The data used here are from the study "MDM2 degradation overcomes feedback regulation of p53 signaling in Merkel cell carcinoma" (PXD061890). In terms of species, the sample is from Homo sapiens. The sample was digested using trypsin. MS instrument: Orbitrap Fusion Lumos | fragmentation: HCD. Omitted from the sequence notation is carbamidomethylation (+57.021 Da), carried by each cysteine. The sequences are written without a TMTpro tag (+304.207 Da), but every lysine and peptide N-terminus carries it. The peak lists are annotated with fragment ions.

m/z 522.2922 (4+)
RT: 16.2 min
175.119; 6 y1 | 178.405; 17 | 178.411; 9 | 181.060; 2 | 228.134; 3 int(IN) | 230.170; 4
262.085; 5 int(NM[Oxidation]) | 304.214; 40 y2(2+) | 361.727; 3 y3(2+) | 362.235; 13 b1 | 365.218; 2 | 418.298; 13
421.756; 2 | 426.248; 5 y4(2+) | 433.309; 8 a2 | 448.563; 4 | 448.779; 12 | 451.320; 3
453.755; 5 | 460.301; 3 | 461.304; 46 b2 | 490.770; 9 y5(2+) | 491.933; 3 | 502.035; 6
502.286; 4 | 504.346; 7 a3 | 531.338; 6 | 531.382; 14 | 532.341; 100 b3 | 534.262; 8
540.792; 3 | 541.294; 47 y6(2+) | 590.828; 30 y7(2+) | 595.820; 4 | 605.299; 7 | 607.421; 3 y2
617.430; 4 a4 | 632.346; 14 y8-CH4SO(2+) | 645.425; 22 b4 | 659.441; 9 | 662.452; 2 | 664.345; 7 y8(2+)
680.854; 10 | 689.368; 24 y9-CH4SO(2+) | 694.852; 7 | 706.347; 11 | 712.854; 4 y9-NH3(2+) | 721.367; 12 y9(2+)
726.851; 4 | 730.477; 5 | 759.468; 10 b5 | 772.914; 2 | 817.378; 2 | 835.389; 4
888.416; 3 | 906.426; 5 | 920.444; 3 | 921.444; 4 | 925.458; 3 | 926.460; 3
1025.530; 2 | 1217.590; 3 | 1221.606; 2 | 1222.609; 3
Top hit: GVAINM[Oxidation]VTEEDKR
Confidence: 99%
PTMs: oxidation on M6
Molecular formula: C76[13C]14H154N20[15N]4O29S
Explained intensity: 66%
Bonds covered: 12 of 12
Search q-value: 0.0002
Protein match: Eukaryotic initiation factor 4A-I (EIF4A1, P60842)
Organism: Homo sapiens
Measured neutral mass: 2085.140 Da